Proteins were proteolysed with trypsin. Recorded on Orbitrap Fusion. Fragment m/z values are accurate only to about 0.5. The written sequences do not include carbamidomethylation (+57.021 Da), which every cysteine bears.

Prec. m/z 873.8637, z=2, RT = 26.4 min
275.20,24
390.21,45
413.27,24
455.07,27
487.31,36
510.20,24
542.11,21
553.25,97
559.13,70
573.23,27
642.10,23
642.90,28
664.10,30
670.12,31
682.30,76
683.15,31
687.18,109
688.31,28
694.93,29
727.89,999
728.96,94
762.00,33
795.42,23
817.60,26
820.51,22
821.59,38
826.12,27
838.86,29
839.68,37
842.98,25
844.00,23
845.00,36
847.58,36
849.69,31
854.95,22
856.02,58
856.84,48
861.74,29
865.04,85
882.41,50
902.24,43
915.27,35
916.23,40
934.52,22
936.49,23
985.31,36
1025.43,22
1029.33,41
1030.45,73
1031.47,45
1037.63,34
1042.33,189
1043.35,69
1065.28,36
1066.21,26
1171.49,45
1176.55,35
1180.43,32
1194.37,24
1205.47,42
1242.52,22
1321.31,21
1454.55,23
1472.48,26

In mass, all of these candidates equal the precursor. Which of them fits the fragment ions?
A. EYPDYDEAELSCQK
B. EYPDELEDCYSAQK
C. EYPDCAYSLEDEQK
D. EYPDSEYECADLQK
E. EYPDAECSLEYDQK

Candidate E. b and y ions matched to peaks: 6 for A, 6 for B, 7 for C, 6 for D and 15 for E.

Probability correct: 99%
Interpreted peaks:
mz,ion
275.20,y2
487.31,b4-H2O
553.25,y4
682.30,y5
683.15,y5 isotope
687.18,b6-H2O
688.31,b6-H2O isotope
727.89,y12++
795.42,y6
865.04,parent-H2O++
882.41,y7
1025.43,y8-NH3
1042.33,y8
1043.35,y8 isotope
1065.28,b9
1066.21,b9 isotope
1171.49,y9
1194.37,b10
1242.52,y10
1472.48,b12